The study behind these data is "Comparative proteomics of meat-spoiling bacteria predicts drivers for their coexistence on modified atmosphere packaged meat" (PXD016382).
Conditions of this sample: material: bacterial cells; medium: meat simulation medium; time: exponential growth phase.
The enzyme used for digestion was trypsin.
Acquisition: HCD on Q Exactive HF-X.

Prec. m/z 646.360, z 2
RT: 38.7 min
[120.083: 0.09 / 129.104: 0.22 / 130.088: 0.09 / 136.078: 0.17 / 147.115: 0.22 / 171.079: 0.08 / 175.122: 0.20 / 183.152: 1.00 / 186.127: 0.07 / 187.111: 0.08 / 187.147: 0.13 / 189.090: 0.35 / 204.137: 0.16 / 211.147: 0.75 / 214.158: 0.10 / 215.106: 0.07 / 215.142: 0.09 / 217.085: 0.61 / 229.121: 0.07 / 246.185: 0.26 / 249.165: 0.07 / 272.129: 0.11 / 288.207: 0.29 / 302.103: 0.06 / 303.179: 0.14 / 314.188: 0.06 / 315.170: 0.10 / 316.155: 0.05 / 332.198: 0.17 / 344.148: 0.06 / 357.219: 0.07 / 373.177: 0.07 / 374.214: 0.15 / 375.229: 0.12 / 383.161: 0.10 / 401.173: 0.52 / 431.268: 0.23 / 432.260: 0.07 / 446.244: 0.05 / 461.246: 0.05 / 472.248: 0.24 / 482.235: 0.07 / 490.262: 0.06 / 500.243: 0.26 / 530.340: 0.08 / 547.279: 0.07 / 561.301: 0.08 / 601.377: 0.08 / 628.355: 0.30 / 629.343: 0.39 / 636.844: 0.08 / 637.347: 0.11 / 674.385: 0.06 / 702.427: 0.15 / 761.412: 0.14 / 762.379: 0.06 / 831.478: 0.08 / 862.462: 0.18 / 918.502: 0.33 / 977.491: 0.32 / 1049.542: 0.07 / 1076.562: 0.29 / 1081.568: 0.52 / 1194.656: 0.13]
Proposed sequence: PLYSETAVVQGK
Reliability: 0.99
Could also be: none
PTMs: none; Calculated monoisotopic mass: 1290.6820 Da; Measured neutral mass: 1290.705 Da
Marked peaks: 147.115 y1; 204.137 y2; 332.198 y3; 431.268 y4; 530.340 y5; 601.377 y6; 702.427 y7; 831.478 y8; 918.502 y9; 1081.568 y10; 1194.656 y11; 211.147 b2; 374.214 b3; 461.246 b4; 762.379 b7; 129.104 y1-H2O; 130.088 y1-NH3; 186.127 y2-H2O; 187.111 y2-NH3; 314.188 y3-H2O; 315.170 y3-NH3; 183.152 a2; 637.347 prec-H2O²⁺; 189.090 internal SE-CO; 217.085 internal SE; 136.078 immonium Y